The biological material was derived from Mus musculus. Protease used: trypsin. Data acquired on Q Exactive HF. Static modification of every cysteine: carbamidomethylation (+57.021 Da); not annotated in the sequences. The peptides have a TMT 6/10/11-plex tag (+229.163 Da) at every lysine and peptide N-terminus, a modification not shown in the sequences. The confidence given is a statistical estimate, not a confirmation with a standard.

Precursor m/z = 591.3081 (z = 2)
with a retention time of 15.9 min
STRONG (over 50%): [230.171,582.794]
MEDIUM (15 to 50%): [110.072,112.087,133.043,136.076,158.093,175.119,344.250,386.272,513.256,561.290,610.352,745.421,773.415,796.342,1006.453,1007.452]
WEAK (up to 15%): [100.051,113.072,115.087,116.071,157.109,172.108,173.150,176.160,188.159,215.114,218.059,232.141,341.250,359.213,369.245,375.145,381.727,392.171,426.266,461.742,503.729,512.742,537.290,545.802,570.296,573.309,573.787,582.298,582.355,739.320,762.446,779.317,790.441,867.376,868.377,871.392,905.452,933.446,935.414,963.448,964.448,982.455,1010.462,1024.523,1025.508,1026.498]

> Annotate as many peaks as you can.
* 175.12 = y1 +R
* 232.14 = y2 +G
* 392.17 = y3 +C
* 739.32 = y6 +PSY
* 796.34 = y7 +G
* 386.27 = b1 +R
* 790.44 = b5
* 157.11 = y1-H2O
* 158.09 = y1-NH3
* 215.11 = y2-NH3
* 375.15 = y3-NH3
* 779.32 = y7-NH3
* 426.27 = b2-NH3
* 610.35 = b4-NH3
* 773.42 = b5-NH3
* 933.45 = b6-NH3
* 762.45 = a5
* 582.30 = parent-H2O++
* 582.79 = parent-NH3++
* 218.06 = CG internal
* 112.09 = R-NH3 immonium
* 133.04 = C(cam) immonium
* 136.08 = Y immonium
* 230.17 = whole tag

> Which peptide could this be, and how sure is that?
RGPSYCGR - secure

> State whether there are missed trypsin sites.
It contains 1, located after R1.

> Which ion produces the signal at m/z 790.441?
m/z 790.441: b5, the first 5 residues (RGPSY), charge 1+.

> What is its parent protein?
Dysferlin (Dysf, Q9ESD7), residues 829 to 836.